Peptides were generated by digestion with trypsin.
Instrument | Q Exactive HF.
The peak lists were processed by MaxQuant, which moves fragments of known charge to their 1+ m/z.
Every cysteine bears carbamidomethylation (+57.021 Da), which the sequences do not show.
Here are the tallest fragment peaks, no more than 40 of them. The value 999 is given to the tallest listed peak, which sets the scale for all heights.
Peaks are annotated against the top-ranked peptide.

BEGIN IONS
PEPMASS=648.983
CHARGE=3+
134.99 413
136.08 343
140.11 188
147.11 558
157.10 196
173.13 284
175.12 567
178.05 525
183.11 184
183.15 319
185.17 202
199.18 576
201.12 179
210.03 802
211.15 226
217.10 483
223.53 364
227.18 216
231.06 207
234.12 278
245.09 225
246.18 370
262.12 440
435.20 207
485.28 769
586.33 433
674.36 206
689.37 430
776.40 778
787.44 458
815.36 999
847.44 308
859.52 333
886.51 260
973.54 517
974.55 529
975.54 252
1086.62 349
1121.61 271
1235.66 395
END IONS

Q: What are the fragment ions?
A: 147.11 -> y1; 173.13 -> y3++; 234.12 -> a2; 245.09 -> b2-NH3; 246.18 -> y2; 262.12 -> b2; 859.52 -> y8; 974.55 -> y9; 1121.61 -> y10; 1235.66 -> y11

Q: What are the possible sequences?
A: FNDDAFNFDSEGKLVVK
Est. probability: 0.99

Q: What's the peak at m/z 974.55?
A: m/z 974.55 is due to y9, that is, the last 9 residues (DSEGKLVVK), charge 1+.